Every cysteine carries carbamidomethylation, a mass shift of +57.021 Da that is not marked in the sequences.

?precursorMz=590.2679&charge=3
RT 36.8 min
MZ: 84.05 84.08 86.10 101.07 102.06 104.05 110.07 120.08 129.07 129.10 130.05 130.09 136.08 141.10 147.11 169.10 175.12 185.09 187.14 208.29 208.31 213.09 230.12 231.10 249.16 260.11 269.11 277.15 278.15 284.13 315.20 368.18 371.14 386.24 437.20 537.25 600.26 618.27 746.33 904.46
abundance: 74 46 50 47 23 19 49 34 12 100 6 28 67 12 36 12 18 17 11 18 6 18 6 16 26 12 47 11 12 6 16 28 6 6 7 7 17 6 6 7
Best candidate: MHVSYQETQQMQMK
Probability: 99%
PTMs: none
Precursor error: +4.3 ppm
Backbone bonds with an ion: 7 of 13
Organism: Felis catus
Stretches of unproven order: M1-H2, S4-Y5, E7-Q10, M11-Q12
Peak labels:
84.05 Imm-E-H2O
84.08 Imm-K-NH3
101.07 Imm-Q
102.06 Imm-E
104.05 Imm-M
110.07 Imm-H
129.10 y1-H2O
130.09 y1-NH3
136.08 Imm-Y
147.11 y1
269.11 b2
278.15 y2
368.18 b3
437.20 b4-H2O
537.25 y4
600.26 b5-H2O
618.27 b5
746.33 b6

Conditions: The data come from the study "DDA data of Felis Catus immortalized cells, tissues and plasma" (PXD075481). The sample was taken from Felis catus. Sample details: material: brain tissue; health: healthy. The peptides come from proteins digested with trypsin. Fragmentation: HCD; instrument: Q Exactive HF.